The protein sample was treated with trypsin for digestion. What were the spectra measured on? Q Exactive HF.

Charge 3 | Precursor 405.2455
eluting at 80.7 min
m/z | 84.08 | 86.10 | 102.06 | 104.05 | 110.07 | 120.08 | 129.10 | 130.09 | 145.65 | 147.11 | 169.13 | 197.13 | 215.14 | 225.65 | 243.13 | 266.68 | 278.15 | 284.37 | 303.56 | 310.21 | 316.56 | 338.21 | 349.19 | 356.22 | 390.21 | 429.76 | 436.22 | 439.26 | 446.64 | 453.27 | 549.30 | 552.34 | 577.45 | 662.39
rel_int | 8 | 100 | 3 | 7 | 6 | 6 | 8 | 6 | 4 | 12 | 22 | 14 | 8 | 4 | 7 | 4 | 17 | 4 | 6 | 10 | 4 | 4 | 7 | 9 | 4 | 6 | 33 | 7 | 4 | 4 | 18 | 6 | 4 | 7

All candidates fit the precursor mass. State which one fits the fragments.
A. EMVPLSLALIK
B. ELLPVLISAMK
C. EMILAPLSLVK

Candidate B, ELLPVLISAMK.

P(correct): 99%
Assigned peaks: 84.08 [immonium K-NH3]; 86.10 [immonium L/I]; 102.06 [a1]; 104.05 [immonium M]; 129.10 [y1-H2O]; 130.09 [y1-NH3]; 147.11 [y1]; 169.13 [internal PV-CO]; 197.13 [internal PV]; 215.14 [a2]; 243.13 [b2]; 278.15 [y2]; 310.21 [internal LPV]; 338.21 [b3-H2O]; 349.19 [y3]; 356.22 [b3]; 429.76 [y8++]; 436.22 [y4]; 453.27 [b4]; 549.30 [y5]; 552.34 [b5]; 662.39 [y6]